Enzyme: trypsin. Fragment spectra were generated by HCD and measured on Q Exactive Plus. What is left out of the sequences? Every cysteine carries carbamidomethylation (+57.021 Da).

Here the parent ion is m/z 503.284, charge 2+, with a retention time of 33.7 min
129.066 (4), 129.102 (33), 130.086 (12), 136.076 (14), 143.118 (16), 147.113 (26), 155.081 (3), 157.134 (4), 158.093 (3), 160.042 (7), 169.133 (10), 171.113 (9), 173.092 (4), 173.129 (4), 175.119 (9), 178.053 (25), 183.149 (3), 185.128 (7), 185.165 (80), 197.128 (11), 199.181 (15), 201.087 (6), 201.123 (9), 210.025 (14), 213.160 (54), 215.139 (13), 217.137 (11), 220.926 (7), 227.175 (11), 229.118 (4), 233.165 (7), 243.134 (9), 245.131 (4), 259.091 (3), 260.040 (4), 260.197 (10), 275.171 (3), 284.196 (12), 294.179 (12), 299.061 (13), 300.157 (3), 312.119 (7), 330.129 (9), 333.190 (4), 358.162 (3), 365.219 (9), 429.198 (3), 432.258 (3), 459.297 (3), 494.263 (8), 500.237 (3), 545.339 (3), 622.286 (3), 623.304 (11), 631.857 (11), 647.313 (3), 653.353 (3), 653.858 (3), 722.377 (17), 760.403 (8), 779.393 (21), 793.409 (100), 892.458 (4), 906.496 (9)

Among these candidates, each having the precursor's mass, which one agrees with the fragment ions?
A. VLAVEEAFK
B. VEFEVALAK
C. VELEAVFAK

A: VLAVEEAFK. Tally of matched b and y ions: 10 for A, 3 for B and 4 for C.

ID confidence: confident
Peak annotations: 129.102 y1-H2O, 130.086 y1-NH3, 143.118 internal-AV-CO, 147.113 y1, 157.134 internal-LA-CO, 171.113 internal-AV, 173.092 internal-EA-CO, 185.128 internal-LA, 185.165 a2, 201.087 internal-EA, 201.123 internal-VE-CO, 213.160 b2, 229.118 internal-VE, 259.091 internal-EE, 284.196 b3, 294.179 y2, 300.157 internal-AVE, 312.119 internal-EEA-H2O, 330.129 internal-EEA, 358.162 internal-VEE, 365.219 y3, 429.198 internal-AVEE, 494.263 y4, 623.304 y5, 722.377 y6, 793.409 y7, 906.496 y8